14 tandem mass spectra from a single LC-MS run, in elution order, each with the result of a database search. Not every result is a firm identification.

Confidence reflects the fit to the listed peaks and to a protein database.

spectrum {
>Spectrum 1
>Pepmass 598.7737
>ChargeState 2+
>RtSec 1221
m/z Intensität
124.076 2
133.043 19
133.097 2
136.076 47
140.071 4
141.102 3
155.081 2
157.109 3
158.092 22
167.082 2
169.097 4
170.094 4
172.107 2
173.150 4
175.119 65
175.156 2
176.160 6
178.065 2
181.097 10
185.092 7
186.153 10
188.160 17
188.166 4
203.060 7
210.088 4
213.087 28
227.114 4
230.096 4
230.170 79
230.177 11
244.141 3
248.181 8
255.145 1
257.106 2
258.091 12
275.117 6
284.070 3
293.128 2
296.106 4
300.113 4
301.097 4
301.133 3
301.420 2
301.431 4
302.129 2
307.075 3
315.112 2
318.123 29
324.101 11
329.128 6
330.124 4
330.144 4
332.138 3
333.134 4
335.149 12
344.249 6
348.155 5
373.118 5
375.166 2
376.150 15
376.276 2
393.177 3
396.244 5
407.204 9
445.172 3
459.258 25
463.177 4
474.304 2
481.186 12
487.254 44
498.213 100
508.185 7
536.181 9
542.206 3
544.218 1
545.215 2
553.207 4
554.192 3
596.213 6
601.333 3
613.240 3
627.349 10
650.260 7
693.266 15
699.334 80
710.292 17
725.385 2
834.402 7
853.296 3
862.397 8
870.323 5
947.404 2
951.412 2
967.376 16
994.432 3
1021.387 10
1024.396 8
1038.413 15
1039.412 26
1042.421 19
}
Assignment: [+229.1629]-PC[+57.0215]PDYC[+57.0215]R (prob. 0.99)
Ions assigned:
133.043 → imm(C(cam))
136.076 → imm(Y)
157.109 → y1-H2O
158.092 → y1-NH3
175.119 → y1
185.092 → PD-CO internal
213.087 → PD internal
230.096 → C[+57.0215]P-CO internal
230.170 → whole tag
258.091 → C[+57.0215]P internal
296.106 → YC[+57.0215]-CO internal
318.123 → y2-NH3
324.101 → YC[+57.0215] internal
335.149 → y2
373.118 → C[+57.0215]PD internal
376.150 → PDY internal
459.258 → a2
481.186 → y3-NH3
487.254 → b2
498.213 → y3
536.181 → C[+57.0215]PDY internal
596.213 → y4-NH3
613.240 → y4
693.266 → y5-NH3
699.334 → b4
710.292 → y5
834.402 → a5
853.296 → y6-NH3
862.397 → b5
870.323 → y6

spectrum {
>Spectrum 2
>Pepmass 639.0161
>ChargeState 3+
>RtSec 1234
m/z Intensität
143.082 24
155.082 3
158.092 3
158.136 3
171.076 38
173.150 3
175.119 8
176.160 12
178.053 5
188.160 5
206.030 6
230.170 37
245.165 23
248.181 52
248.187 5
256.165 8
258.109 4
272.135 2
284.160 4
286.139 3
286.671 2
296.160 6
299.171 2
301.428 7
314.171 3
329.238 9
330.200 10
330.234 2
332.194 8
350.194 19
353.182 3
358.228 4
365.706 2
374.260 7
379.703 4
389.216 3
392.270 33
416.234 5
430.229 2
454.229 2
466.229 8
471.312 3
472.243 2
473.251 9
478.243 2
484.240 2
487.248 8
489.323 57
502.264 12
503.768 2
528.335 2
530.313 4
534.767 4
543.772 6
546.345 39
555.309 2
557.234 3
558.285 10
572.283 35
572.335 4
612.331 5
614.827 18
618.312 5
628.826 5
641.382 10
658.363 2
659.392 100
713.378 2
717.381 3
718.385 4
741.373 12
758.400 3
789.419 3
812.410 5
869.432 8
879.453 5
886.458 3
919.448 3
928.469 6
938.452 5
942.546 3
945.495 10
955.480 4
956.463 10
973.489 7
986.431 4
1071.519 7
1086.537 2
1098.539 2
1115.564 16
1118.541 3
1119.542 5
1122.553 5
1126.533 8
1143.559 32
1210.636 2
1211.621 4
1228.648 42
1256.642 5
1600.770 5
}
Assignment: [+229.1629]-GERGEAGSP[+15.9949]GIP[+15.9949]GP[+15.9949]K[+229.1629] (prob. 0.90)
Ions assigned:
143.082 → P[+15.9949]G-CO internal
171.076 → P[+15.9949]G internal
230.170 → whole tag
245.165 → y2++
258.109 → GEA internal
284.160 → P[+15.9949]GI internal
286.671 → b3++
330.200 → y4++
379.703 → b5++
416.234 → b2
454.229 → P[+15.9949]GIP[+15.9949]G internal
471.312 → y2-H2O
478.243 → b8-H2O++
487.248 → b8++
489.323 → y2
528.335 → y3-H2O
534.767 → b9-H2O++
543.772 → b9++
546.345 → y3
555.309 → b3-NH3
572.283 → b10++
572.335 → b3
612.331 → b4-NH3
628.826 → b11++
641.382 → y4-H2O
659.392 → y4
741.373 → b5-NH3
758.400 → b5
812.410 → b6-NH3
869.432 → b7-NH3
886.458 → b7
942.546 → y7
945.495 → a8
955.480 → b8-H2O
956.463 → b8-NH3
973.489 → b8
1086.537 → b9
1115.564 → a10
1126.533 → b10-NH3
1143.559 → b10
1228.648 → a11
1256.642 → b11

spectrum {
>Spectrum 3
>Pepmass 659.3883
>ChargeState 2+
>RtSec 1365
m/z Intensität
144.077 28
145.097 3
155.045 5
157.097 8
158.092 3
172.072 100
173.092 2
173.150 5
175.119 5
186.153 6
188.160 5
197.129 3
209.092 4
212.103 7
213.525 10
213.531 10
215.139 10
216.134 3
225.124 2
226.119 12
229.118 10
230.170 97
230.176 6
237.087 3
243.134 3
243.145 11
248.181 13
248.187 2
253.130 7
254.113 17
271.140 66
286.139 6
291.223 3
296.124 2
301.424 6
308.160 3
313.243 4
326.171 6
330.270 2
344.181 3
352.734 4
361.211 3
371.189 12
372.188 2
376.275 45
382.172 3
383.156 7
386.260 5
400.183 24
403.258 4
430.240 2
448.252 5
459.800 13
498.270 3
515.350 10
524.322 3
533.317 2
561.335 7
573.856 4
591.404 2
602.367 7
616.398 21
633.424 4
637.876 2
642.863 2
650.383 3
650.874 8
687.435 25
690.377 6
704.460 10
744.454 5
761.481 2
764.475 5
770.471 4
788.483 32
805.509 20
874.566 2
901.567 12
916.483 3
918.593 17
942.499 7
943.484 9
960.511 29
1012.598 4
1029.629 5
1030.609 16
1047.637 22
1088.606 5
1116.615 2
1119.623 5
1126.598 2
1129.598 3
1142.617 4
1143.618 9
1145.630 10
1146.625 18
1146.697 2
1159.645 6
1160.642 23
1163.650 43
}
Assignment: NGVELTATRK[+229.1629] (prob. 0.99)
Ions assigned:
144.077 → a2
145.097 → TA-CO internal
155.045 → b2-NH3
157.097 → GV internal
172.072 → b2
173.092 → TA internal
197.129 → LT-H2O internal
215.139 → LT internal
225.124 → EL-H2O internal
229.118 → VE internal
230.170 → whole tag
243.134 → EL internal
243.145 → a3
253.130 → b3-H2O
254.113 → b3-NH3
271.140 → b3
286.139 → GVE internal
326.171 → ELT-H2O internal
344.181 → ELT internal
372.188 → a4
376.275 → y1
382.172 → b4-H2O
383.156 → b4-NH3
400.183 → b4
403.258 → y5++
430.240 → TATR internal
459.800 → y6++
515.350 → y2-NH3
524.322 → y7++
573.856 → y8++
602.367 → y9++
616.398 → y3-NH3
633.424 → y3
650.383 → precursor-H2O++
650.874 → precursor-NH3++
687.435 → y4-NH3
704.460 → y4
788.483 → y5-NH3
805.509 → y5
901.567 → y6-NH3
918.593 → y6
942.499 → b9
1029.629 → y7-H2O
1030.609 → y7-NH3
1047.637 → y7
1146.697 → y8

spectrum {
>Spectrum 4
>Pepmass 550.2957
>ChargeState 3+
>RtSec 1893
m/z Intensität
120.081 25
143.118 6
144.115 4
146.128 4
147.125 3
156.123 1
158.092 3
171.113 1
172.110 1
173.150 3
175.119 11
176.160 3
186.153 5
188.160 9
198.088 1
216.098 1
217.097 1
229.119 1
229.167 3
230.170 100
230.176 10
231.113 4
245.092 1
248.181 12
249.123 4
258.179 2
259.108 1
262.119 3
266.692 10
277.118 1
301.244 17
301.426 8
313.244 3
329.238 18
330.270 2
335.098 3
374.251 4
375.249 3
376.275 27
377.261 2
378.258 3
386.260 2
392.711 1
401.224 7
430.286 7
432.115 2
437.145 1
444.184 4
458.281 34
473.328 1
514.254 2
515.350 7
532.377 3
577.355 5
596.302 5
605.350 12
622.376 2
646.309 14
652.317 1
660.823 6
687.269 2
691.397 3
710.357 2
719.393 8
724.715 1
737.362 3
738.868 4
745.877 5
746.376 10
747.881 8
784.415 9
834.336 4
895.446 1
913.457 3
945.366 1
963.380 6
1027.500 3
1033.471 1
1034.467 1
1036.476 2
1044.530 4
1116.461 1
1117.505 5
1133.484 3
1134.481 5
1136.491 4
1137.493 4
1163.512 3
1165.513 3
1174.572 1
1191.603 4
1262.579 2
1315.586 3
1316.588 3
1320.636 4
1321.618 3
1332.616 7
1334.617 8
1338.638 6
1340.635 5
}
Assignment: [+229.1629]-VEFNEDGD[-18.0106]RK[+229.1629] (prob. 0.45); or [+229.1629]-VEFNED[-18.0106]GDRK[+229.1629] (prob. 0.45)
Ions assigned under the best match:
120.081 → imm(F)
230.170 → whole tag
258.179 → y2-NH3++
266.692 → y2++
301.244 → a1
329.238 → b1
376.275 → y1
392.711 → y5-NH3++
401.224 → y5++
430.286 → a2
458.281 → b2
514.254 → y7-NH3++
515.350 → y2-NH3
532.377 → y2
577.355 → a3
596.302 → y8++
605.350 → b3
660.823 → y9++
691.397 → a4
719.393 → b4
784.415 → y5-NH3
913.457 → y6-NH3
1027.500 → y7-NH3
1044.530 → y7
1117.505 → b8
1174.572 → y8-NH3
1191.603 → y8
1320.636 → y9

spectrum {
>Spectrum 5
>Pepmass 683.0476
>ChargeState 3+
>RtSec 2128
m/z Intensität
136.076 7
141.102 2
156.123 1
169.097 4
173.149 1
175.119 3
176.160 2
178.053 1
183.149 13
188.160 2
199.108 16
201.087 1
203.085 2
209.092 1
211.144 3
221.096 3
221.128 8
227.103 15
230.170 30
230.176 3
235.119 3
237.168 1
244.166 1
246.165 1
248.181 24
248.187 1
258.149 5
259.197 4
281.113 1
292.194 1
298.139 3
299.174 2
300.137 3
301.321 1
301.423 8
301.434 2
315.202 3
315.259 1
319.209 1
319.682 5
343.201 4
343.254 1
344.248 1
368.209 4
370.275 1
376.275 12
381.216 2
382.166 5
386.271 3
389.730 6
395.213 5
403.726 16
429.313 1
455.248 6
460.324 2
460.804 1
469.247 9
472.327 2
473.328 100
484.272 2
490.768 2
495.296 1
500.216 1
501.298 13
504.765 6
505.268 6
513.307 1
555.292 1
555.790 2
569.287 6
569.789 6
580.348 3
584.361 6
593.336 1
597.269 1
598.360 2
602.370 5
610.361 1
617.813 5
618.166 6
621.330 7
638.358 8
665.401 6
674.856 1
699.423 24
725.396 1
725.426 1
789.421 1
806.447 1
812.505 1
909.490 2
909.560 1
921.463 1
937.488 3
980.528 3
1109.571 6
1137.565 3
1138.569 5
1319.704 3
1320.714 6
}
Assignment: [+229.1629]-RDHPAMAEPLPEPK[+229.1629] with an M+1 precursor (prob. 0.99)
Ions assigned:
141.102 → PA-CO internal
169.097 → PA internal
183.149 → PL-CO internal
199.108 → EP-CO internal
201.087 → AE internal
203.085 → AM internal
209.092 → EP-H2O internal
211.144 → PL internal
227.103 → EP internal
230.170 → whole tag
235.119 → HP internal
237.168 → y2++
298.139 → AEP internal
300.137 → PAM internal
319.682 → b3++
368.209 → b4++
376.275 → y1
386.271 → b1
395.213 → b5-NH3++
403.726 → b5++
469.247 → b6++
473.328 → y2
484.272 → b2-NH3
500.216 → PAMAE internal
501.298 → b2
504.765 → b7++
505.268 → b7++ isotope
569.287 → b8++
569.789 → b8++ isotope
584.361 → y3-H2O
597.269 → PAMAEP internal
602.370 → y3
610.361 → a3
617.813 → b9++
621.330 → b3-NH3
638.358 → b3
699.423 → y4
789.421 → b5-NH3
806.447 → b5
812.505 → y5
909.490 → a6
909.560 → y6
937.488 → b6
1109.571 → a8
1137.565 → b8
1138.569 → b8 isotope

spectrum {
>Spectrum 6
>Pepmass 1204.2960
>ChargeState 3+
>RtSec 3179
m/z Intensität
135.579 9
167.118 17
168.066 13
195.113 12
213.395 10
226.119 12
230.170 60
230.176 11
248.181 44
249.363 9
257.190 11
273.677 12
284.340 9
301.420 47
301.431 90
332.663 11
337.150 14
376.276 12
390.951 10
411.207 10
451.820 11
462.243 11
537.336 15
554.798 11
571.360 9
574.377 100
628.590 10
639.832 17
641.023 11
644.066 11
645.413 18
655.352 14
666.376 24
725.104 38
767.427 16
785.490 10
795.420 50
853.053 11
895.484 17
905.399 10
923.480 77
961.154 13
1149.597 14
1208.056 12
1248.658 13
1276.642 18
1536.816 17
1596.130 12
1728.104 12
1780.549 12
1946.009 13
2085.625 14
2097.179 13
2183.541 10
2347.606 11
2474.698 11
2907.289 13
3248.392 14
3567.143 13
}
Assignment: [+229.1629]-GLHEEQPQQPPPPPPQSPEEGTTYIAPTK[+229.1629] with an M+2 precursor (prob. 0.85); or other (prob. 0.15)
Ions assigned:
230.170 → whole tag
376.276 → y1
462.243 → b6++
537.336 → b3
574.377 → y3
645.413 → y4
666.376 → b4
767.427 → a5
795.420 → b5
895.484 → a6
923.480 → b6
1248.658 → a9
1276.642 → b9

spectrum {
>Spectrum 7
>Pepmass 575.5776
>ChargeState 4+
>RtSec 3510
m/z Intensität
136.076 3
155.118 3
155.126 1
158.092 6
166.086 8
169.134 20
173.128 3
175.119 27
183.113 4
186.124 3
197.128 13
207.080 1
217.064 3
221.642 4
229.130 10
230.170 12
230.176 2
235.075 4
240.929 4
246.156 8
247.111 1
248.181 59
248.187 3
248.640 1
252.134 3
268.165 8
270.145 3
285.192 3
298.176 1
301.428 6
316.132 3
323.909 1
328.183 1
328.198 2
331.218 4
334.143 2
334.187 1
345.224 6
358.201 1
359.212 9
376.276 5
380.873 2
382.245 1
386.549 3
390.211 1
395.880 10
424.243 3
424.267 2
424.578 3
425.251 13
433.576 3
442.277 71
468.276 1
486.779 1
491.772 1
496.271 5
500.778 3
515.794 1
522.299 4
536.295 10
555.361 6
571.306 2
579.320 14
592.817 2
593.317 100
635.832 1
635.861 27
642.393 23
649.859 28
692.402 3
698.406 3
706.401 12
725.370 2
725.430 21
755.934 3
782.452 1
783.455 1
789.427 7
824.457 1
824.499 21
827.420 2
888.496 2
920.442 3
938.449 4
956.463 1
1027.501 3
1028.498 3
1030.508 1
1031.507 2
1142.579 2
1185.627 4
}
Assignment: no reliable match

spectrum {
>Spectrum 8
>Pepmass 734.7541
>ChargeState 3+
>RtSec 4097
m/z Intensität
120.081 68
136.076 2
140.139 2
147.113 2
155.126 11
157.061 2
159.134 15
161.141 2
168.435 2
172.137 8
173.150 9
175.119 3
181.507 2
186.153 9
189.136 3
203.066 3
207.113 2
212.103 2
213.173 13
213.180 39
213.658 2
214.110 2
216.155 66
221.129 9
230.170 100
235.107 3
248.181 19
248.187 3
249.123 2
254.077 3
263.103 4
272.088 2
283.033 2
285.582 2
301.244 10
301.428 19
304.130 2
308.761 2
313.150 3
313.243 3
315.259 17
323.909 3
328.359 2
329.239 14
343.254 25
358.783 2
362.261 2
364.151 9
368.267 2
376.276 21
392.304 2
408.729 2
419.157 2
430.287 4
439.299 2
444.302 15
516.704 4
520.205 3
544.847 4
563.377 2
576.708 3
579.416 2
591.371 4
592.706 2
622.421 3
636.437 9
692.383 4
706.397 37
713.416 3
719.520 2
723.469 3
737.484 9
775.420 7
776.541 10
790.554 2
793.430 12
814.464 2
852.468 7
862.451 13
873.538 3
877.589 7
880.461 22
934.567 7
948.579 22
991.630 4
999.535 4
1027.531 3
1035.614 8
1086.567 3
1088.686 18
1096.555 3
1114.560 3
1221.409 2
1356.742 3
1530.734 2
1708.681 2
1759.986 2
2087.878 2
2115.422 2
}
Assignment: [+229.1629]-LTFDSSFSPNSGK[+229.1629]K[+229.1629] (prob. 0.75); or other (prob. 0.25)
Ions assigned:
120.081 → imm(F)
230.170 → whole tag
315.259 → a1
343.254 → b1
364.151 → TFD internal
376.276 → y1
439.299 → y4++
444.302 → b2
544.847 → y6++
563.377 → a3
591.371 → b3
706.397 → b4
713.416 → PNSGK[+229.1629] internal
775.420 → b5-H2O
790.554 → y3
793.430 → b5
852.468 → a6
862.451 → b6-H2O
877.589 → y4
880.461 → b6
991.630 → y5
999.535 → a7
1027.531 → b7
1086.567 → a8
1088.686 → y6
1096.555 → b8-H2O
1114.560 → b8

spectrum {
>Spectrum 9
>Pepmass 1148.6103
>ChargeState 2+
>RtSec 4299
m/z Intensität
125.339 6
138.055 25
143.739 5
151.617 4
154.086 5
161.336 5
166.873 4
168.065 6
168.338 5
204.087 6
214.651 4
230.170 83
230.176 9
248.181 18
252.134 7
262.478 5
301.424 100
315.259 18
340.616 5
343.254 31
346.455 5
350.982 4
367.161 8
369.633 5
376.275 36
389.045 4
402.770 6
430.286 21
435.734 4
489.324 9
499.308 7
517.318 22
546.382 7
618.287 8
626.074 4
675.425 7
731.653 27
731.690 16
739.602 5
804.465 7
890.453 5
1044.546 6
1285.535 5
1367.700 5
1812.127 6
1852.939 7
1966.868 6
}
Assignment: [+229.1629]-ISSPPGPPGDLEDEEGLK[+229.1629] with an M+1 precursor (prob. 0.90)
Ions assigned:
230.170 → whole tag
252.134 → PPG internal
315.259 → a1
343.254 → b1
367.161 → PPGD internal
376.275 → y1
430.286 → b2
489.324 → a3
499.308 → b3-H2O
517.318 → b3
546.382 → y3
675.425 → y4
804.465 → y5

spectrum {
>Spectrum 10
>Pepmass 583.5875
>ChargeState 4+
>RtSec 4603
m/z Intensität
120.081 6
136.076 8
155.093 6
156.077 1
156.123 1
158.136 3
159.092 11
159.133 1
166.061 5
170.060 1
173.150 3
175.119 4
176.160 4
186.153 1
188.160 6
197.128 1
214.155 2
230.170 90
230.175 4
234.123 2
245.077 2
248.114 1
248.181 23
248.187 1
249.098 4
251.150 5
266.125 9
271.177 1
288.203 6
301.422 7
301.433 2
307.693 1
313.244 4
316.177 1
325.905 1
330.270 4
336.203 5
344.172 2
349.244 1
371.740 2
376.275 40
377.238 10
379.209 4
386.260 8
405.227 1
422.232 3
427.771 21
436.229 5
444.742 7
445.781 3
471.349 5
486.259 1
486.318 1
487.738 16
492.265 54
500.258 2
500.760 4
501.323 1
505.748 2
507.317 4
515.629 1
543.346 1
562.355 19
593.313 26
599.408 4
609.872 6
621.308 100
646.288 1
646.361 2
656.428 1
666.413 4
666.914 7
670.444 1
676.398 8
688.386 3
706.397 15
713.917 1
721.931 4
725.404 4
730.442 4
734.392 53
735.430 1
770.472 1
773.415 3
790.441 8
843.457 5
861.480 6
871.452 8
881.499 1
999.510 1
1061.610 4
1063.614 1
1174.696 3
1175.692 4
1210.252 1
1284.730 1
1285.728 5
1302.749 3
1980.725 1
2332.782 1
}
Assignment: [+229.1629]-FDELHQLK[+229.1629]ANNWK[+229.1629] with an M+1 precursor (prob. 0.99)
Ions assigned:
120.081 → imm(F)
159.092 → imm(W)
230.170 → whole tag
245.077 → DE internal
251.150 → LH internal
266.125 → HQ internal
349.244 → a1
376.275 → y1
377.238 → b1
379.209 → LHQ internal
436.229 → b5++
471.349 → LK[+229.1629] internal
492.265 → b2
500.258 → b6++
500.760 → b6++ isotope
543.346 → K[+229.1629]AN internal
562.355 → y2
593.313 → a3
599.408 → QLK[+229.1629] internal
609.872 → y6++
621.308 → b3
656.428 → LK[+229.1629]AN internal
666.413 → y7++
666.914 → y7++ isotope
670.444 → QLK[+229.1629]A internal
676.398 → y3
706.397 → a4
721.931 → y8-NH3++
730.442 → y8++
734.392 → b4
735.430 → b8++
773.415 → y4-NH3
790.441 → y4
843.457 → a5
861.480 → y5
871.452 → b5
999.510 → b6

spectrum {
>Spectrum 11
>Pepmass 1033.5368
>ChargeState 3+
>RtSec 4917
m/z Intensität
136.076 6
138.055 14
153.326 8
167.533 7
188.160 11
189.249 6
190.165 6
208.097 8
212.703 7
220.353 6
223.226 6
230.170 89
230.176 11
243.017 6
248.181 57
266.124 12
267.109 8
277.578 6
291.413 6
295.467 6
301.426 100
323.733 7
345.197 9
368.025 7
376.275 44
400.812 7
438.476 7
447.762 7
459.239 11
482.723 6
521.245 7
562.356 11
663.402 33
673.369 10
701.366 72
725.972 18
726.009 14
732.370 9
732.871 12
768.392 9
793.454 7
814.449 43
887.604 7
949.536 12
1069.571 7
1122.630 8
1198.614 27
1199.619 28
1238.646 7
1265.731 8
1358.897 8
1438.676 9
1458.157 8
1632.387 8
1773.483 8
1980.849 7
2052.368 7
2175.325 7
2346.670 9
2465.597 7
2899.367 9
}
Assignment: [+229.1629]-DNLELPSAEHQAIESSQAGVETWK[+229.1629] with an M+1 precursor (prob. 0.85); or other (prob. 0.15)
Ions assigned:
230.170 → whole tag
345.197 → b1
376.275 → y1
459.239 → b2
562.356 → y2
663.402 → y3
673.369 → a4
701.366 → b4
732.370 → b11++
732.871 → b11++ isotope
814.449 → b5
1069.571 → b8
1198.614 → b9
1199.619 → b9 isotope

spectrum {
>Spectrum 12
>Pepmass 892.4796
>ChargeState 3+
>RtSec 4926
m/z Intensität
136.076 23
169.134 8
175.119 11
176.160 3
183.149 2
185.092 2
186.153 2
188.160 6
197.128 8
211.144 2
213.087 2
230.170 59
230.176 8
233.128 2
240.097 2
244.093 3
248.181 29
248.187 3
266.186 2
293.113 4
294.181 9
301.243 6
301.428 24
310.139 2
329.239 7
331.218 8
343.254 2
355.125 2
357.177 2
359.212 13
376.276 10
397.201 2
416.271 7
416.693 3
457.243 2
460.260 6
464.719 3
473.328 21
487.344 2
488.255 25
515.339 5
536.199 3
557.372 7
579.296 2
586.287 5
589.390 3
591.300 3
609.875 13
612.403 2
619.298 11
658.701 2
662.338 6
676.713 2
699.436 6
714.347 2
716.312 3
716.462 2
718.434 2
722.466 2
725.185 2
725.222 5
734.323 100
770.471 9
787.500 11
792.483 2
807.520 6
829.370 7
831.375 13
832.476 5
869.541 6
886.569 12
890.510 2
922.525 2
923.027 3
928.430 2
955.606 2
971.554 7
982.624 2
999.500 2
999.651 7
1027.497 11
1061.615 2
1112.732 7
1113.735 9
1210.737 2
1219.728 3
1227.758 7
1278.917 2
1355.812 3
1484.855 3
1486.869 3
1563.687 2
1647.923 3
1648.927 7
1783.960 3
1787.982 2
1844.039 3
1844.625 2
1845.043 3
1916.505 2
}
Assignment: [+229.1629]-EEMDPPVYEQDLIVASRPK[+229.1629] with an M+1 precursor (prob. 0.99)
Ions assigned:
136.076 → imm(Y)
169.134 → PV-CO internal
185.092 → DP-CO internal
197.128 → PV internal
213.087 → DP internal
230.170 → whole tag
244.093 → QD internal
293.113 → YE internal
294.181 → PPV internal
310.139 → DPP internal
331.218 → a1
357.177 → QDL internal
359.212 → b1
376.276 → y1
457.243 → PPVY internal
460.260 → a2
473.328 → y2
488.255 → b2
536.199 → YEQD internal
586.287 → PPVYE internal
591.300 → a3
612.403 → y3-NH3
619.298 → b3
699.436 → y4-NH3
714.347 → PPVYEQ internal
716.312 → b4-H2O
716.462 → y4
734.323 → b4
770.471 → y5-NH3
787.500 → y5
831.375 → b5
869.541 → y6-NH3
886.569 → y6
922.525 → y14++
923.027 → y14++ isotope
928.430 → b6
982.624 → y7-NH3
999.500 → a7
999.651 → y7
1027.497 → b7
1112.732 → y8
1113.735 → y8 isotope
1210.737 → y9-NH3
1227.758 → y9
1355.812 → y10
1484.855 → y11
1647.923 → y12
1648.927 → y12 isotope
1844.039 → y14
1845.043 → y14 isotope

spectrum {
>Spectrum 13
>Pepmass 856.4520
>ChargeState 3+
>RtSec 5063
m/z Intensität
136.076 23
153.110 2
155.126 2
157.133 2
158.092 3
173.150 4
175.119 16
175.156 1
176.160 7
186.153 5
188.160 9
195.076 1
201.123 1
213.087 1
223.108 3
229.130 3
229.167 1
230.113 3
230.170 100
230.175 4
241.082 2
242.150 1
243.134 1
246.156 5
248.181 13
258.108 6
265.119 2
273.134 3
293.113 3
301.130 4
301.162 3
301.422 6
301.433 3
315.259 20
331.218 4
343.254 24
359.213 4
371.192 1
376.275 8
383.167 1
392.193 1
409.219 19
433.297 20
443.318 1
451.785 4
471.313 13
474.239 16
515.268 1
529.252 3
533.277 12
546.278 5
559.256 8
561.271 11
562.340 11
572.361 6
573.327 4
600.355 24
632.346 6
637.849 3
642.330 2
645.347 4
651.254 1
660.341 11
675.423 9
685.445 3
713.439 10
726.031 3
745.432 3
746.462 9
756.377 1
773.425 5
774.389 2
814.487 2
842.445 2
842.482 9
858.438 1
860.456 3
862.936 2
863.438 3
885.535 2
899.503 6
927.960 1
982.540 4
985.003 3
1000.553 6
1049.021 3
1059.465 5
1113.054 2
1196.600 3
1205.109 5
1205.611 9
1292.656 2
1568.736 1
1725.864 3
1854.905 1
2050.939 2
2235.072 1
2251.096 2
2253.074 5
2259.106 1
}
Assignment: [+229.1629]-LQELEGTYEENERALEGK[+229.1629] with an M+1 precursor (prob. 0.90)
Ions assigned:
136.076 → imm(Y)
230.170 → whole tag
315.259 → a1
343.254 → b1
371.192 → QEL internal
376.275 → y1
433.297 → y2
443.318 → a2
451.785 → y6++
471.313 → b2
562.340 → y3
572.361 → a3
573.327 → y8++
600.355 → b3
637.849 → y9++
675.423 → y4
685.445 → a4
713.439 → b4
746.462 → y5
814.487 → a5
842.482 → b5
862.936 → y13++
863.438 → y13++ isotope
885.535 → y6-NH3
899.503 → b6
982.540 → b7-H2O
1000.553 → b7
1292.656 → b9

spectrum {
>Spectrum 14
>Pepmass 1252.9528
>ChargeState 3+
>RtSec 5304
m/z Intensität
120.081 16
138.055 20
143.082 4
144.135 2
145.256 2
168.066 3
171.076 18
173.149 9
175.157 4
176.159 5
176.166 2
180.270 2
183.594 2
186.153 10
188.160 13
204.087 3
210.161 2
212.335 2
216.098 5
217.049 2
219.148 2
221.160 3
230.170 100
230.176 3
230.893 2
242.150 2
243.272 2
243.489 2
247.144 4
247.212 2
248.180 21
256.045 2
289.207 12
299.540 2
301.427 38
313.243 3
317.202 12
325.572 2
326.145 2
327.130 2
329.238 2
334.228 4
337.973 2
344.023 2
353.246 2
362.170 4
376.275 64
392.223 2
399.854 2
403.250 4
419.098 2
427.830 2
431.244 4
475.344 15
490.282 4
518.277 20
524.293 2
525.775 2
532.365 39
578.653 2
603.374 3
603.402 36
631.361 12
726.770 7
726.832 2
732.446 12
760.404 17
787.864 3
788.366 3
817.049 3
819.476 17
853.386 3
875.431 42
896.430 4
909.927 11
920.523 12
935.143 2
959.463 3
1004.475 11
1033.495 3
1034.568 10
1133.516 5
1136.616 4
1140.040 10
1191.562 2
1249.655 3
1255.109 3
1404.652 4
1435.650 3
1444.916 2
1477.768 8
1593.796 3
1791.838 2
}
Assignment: [+229.1629]-SNSLEDEEGRGGNMLVFVDVENTNTSEAGVK[+229.1629] with an M+1 precursor (prob. 0.99)
Ions assigned:
120.081 → imm(F)
216.098 → NT internal
219.148 → VF-CO internal
230.170 → whole tag
247.144 → VF internal
289.207 → a1
317.202 → b1
362.170 → FVD internal
376.275 → y1
403.250 → a2
431.244 → b2
475.344 → y2
490.282 → a3
518.277 → b3
532.365 → y3
603.402 → y4
631.361 → b4
732.446 → y5
760.404 → b5
787.864 → b13++
788.366 → b13++ isotope
819.476 → y6
853.386 → b14++
875.431 → b6
909.927 → b15++
920.523 → y7
959.463 → b16++
1004.475 → b7
1034.568 → y8
1133.516 → b8
1140.040 → b19++
1249.655 → y10
1477.768 → y12

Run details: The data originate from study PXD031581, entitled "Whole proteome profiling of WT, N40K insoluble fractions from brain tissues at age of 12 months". The sample derives from Mus musculus. Sample conditions: run type: fraction series; material: hippocampus; time: 12 months of age; extract: RIPA-insoluble fraction (8 M urea, 2% SDS); tmt mix: wild type and N40K transgenic; fraction: 30. For digestion, trypsin was used. Acquisition details: instrument Q Exactive HF, fragmentation HCD.